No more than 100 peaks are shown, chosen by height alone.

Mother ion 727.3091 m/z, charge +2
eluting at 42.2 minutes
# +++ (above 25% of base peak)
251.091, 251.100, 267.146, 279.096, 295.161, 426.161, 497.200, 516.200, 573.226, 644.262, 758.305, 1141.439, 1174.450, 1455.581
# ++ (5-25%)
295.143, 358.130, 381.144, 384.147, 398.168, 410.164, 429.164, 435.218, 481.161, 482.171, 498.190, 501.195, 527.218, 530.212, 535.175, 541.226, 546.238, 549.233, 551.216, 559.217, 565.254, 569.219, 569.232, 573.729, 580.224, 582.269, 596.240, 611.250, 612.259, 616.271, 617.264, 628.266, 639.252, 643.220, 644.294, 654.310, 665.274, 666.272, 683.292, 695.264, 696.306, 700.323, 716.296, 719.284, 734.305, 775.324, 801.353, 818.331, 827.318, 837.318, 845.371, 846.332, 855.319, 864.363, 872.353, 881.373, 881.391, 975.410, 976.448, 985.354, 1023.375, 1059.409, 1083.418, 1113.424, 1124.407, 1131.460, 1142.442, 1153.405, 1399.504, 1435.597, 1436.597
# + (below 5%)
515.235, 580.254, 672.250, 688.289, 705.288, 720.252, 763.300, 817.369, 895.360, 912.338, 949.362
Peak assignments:
y2 295.161
y5 582.269
y6 696.306
y8 881.391
b2 279.096
b3 426.161
b4 573.226
b5 644.262
b6 758.305
b7 872.353
y4-H2O 435.218
y8-NH3 864.363
b7-NH3 855.319
b10-H2O 1141.439
a2 251.100
a3 398.168
a5 616.271
internal NNE 358.130
internal DFF 410.164
internal ANNE 429.164
b10-H2O M+1 1142.442
Peptide candidates:
- YDFFANNEGTLY - 0.99
Modifications: none
Chemical formula: C68H88N14O22
Monoisotopic mass: 1452.6198 Da
Mass error: -11.1 ppm
Matched intensity: 41%
Backbone bonds with an ion: 7 of 11
Source protein: Laccase BP76 (A0A0S3AND7)
Protein positions: 169-180
Measured neutral mass: 1452.604 Da

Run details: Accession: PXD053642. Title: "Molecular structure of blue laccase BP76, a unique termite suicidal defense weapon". Organism of origin: Neocapritermes taracua. Purified BP76 reduced with TCEP, alkylated with chloroacetamide, digested with LysC then trypsin; nanoLC on C18 (5–35% ACN, 35 min) coupled to timsTOF SCP, positive-mode DDA PASEF. Recorded for this sample: material: purified blue laccase BP76 protein; extract: LysC and trypsin digest. The protease here was trypsin. Spectra were acquired on timsTOF SCP.